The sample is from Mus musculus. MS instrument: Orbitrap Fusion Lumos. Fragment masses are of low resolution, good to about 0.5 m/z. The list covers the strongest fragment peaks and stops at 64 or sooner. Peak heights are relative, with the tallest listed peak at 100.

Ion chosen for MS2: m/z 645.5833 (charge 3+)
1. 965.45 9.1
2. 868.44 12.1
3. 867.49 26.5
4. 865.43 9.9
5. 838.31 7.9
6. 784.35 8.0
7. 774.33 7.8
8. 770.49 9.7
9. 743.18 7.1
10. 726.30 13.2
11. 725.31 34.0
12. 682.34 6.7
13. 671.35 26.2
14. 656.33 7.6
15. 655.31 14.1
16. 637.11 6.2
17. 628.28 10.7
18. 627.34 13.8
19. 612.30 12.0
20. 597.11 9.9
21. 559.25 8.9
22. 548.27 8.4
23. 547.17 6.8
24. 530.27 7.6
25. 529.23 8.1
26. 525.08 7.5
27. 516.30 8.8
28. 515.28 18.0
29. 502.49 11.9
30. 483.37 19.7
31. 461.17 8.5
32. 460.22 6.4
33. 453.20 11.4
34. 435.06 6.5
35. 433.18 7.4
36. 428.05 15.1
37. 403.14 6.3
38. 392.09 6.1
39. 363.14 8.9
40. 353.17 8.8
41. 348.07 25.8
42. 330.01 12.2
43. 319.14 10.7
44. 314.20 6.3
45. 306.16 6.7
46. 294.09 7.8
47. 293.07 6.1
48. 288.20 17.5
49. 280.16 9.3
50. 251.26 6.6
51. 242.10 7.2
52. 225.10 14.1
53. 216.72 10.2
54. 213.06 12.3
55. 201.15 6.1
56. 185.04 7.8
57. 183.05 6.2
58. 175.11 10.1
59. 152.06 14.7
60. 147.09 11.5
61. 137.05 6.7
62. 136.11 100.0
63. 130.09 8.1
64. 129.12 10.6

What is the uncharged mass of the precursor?
Computed: 1933.728 Da. Method: (m/z − 1.00728) × 3.

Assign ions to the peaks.
147.09 [y1], 319.14 [y3], 515.28 [y5], 682.34 [y6], 965.45 [y9], 483.37 [y9²⁺], 597.11 [y11²⁺], 225.10 [b2], 392.09 [b3], 743.18 [b6], 627.34 [b11²⁺], 129.12 [y1-H2O], 201.15 [y2-NH3], 655.31 [y7-H3PO4], 294.09 [b3-H3PO4], 461.17 [b4-H3PO4], 838.31 [b7-H2O], 656.33 [y7-H3PO4+i]

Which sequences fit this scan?
SHS[Phospho]S[Phospho]PSLNPDAS[Phospho]PVTAK
Estimated probability: 90%
Alternative assignments: S[Phospho]HSS[Phospho]PSLNPDAS[Phospho]PVTAK [5%]

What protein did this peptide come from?
PH and SEC7 domain-containing protein 3 (Psd3, Q2PFD7), residues 998 to 1014.

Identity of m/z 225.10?
m/z 225.10 is labelled b2, which refers to the first 2 residues (SH), charge 1+.

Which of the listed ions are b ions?
b2, b3, b6 and b11.